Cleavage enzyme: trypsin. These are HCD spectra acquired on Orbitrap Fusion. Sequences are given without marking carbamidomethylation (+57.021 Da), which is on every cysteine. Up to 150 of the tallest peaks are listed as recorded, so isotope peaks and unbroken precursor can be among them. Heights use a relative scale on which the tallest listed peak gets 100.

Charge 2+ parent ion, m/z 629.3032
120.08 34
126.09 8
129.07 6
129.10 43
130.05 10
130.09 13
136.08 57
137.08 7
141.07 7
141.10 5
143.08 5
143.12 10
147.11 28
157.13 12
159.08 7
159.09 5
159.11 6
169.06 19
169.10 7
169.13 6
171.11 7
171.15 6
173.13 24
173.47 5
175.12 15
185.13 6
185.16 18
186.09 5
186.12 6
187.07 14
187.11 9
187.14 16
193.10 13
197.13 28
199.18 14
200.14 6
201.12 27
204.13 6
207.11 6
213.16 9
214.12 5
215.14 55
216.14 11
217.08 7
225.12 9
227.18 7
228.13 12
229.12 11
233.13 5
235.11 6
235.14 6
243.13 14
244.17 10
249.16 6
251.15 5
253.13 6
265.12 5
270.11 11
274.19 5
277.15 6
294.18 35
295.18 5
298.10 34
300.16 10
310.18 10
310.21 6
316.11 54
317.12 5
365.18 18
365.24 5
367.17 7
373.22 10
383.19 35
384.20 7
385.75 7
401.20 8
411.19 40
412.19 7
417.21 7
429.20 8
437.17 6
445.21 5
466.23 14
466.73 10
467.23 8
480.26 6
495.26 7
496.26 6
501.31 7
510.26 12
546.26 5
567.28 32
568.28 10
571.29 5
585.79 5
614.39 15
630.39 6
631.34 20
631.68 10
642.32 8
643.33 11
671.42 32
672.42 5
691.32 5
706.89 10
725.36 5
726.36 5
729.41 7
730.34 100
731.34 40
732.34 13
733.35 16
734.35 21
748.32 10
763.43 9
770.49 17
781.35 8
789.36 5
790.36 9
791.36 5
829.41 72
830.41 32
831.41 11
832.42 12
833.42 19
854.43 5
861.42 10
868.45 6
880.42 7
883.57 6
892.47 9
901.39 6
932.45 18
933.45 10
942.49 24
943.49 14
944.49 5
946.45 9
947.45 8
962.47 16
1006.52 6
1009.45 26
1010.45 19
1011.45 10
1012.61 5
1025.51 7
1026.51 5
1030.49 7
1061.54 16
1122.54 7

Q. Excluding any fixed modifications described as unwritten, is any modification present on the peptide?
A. No, none to report.

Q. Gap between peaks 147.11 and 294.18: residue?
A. The residue matching the gap of 147.07 is phenylalanine (F), residue mass 147.07.

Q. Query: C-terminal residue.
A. Lysine (K)

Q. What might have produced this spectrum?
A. EGEIVYTGDFK [99%]

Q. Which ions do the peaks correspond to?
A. 120.08 immonium F, 129.10 y1-H2O, 130.09 y1-NH3, 136.08 immonium Y, 137.08 immonium Y 13C, 147.11 y1, 159.08 a2, 169.06 b2-H2O, 187.07 b2, 277.15 y2-NH3, 294.18 y2, 295.18 y2 13C, 298.10 b3-H2O, 300.16 GEI internal, 316.11 b3, 317.12 b3 13C, 401.20 a4, 411.19 b4-H2O, 412.19 b4-H2O 13C, 429.20 b4, 437.17 YTGD internal, 466.23 y4, 467.23 y4 13C, 510.26 b5-H2O, 567.28 y5, 568.28 y5 13C, 730.34 y6, 731.34 y6 13C, 732.34 y6 13C2, 829.41 y7, 830.41 y7 13C, 831.41 y7 13C2, 832.42 y7 13C3, 942.49 y8, 943.49 y8 13C, 944.49 y8 13C2

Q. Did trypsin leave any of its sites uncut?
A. No, none.

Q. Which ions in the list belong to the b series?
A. b2, b3 and b4.

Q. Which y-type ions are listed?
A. y1, y2, y4, y5, y6, y7 and y8.